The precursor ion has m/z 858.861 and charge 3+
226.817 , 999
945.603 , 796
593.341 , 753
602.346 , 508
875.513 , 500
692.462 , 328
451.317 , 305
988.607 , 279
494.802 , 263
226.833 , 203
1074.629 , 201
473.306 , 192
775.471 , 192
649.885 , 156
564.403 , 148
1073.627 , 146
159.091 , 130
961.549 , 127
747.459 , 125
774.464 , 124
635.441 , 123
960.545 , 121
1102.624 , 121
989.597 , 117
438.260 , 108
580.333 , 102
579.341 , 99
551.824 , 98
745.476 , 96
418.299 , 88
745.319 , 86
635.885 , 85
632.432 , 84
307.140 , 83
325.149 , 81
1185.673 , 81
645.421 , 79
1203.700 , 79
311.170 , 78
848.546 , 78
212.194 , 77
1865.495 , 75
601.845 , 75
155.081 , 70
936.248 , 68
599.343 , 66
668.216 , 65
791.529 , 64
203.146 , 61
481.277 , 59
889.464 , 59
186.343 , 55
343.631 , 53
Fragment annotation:
311.170,int. PGVG
418.299,b1
451.317,y1
473.306,y7^2+
564.403,y2
632.432,b3
635.441,y3
692.462,y4
747.459,b4
791.529,y5
848.546,y6
875.513,b5
945.603,y7
988.607,b6
1185.673,b8-18
1203.700,b8
Suggested sequence: [TMTpro]-LTLDQINTLVTLPGVGALK[TMTpro], 0.99
Mods: a TMTpro tag on the N-terminus and a TMTpro tag on K19
Matched intensity: 36%
Cleavages seen: 13 of 18
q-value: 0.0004

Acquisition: Proteins were digested with trypsin. Acquisition instrument: Orbitrap Fusion Lumos.